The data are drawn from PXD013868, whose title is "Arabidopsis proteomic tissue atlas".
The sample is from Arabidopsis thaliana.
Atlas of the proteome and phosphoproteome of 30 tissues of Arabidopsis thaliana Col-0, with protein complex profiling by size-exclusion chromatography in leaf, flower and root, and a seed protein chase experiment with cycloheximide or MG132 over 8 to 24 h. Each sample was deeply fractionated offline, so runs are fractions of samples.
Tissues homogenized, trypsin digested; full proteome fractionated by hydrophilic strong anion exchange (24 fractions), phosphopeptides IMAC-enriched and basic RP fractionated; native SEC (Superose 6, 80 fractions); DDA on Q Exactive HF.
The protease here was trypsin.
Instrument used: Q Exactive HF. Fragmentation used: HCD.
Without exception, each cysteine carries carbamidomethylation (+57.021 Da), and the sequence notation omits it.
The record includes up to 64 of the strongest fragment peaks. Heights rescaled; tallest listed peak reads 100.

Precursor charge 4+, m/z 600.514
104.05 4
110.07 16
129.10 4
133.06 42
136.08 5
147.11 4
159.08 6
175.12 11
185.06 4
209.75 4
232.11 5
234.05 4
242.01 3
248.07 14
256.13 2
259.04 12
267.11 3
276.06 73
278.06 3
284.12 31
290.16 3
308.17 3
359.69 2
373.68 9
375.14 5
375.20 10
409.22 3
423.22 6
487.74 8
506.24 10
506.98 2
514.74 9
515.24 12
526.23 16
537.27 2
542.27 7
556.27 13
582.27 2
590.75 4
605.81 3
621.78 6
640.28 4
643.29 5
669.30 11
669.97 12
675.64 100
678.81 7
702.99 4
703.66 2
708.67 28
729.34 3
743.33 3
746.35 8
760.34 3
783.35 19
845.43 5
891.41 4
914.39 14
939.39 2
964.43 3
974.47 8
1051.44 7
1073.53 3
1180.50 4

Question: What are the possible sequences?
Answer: DCVPPREEHVEHMNYMAER
Assignment confidence: 0.99
Competing matches: none close

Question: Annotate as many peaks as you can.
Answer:
ion	m/z
M immonium	104.05
H immonium	110.07
Y immonium	136.08
y1	175.12
a2	248.07
int(EH)	267.11
b2	276.06
b3	375.14
y3	375.20
y4	506.24
y16⁴⁺	506.98
y8²⁺	526.23
y9²⁺	590.75
y10²⁺	640.28
y15³⁺	643.29
y5	669.30
y16³⁺	675.64
y17³⁺	708.67
b12²⁺	743.33
int(PPREEH)	746.35
y6	783.35
y7	914.39
y15²⁺	964.43
y8	1051.44
y9	1180.50